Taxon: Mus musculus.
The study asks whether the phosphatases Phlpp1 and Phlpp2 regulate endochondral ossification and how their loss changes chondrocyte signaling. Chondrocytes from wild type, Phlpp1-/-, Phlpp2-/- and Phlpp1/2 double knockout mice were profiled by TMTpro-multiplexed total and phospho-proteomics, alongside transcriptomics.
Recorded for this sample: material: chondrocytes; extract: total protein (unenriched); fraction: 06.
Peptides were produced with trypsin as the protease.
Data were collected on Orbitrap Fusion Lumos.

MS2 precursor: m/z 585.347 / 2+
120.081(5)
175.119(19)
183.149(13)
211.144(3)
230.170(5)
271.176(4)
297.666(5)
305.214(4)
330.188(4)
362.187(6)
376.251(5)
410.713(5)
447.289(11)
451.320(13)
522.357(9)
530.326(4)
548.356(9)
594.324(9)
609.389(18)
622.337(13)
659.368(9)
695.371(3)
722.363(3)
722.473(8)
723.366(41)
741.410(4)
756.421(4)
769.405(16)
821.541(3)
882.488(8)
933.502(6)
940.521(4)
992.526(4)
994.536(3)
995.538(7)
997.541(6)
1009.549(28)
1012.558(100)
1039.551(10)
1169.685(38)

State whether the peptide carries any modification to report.
Yes. Modification entry: a TMTpro tag on the N-terminus.

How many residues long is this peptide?
7 residues.

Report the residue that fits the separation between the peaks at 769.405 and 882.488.
A gap of 113.083 fits leucine or isoleucine (L/I), residue mass 113.084.

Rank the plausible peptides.
[TMTpro]-TSEFLLR
How sure: high, 98%

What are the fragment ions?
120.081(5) [Imm-F]
175.119(19) [y1]
183.149(13) [?]
211.144(3) [?]
230.170(5) [?]
271.176(4) [y2-17]
297.666(5) [?]
305.214(4) [cleaved tag]
330.188(4) [?]
362.187(6) [?]
376.251(5) [?]
410.713(5) [?]
447.289(11) [?]
451.320(13) [?]
522.357(9) [?]
530.326(4) [?]
548.356(9) [y4]
594.324(9) [?]
609.389(18) [?]
622.337(13) [b3]
659.368(9) [?]
695.371(3) [?]
722.363(3) [?]
722.473(8) [?]
723.366(41) [?]
741.410(4) [a4]
756.421(4) [?]
769.405(16) [b4]
821.541(3) [?]
882.488(8) [b5]
933.502(6) [?]
940.521(4) [?]
992.526(4) [?]
994.536(3) [?]
995.538(7) [?]
997.541(6) [?]
1009.549(28) [?]
1012.558(100) [?]
1039.551(10) [?]
1169.685(38) [parent]

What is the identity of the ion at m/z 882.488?
m/z 882.488 is due to b5, that is, the first 5 residues (TSEFL), charge 1+.

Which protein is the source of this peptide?
Calpain-6 (Capn6, O35646), residues 479 to 485.

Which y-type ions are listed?
y1 and y4.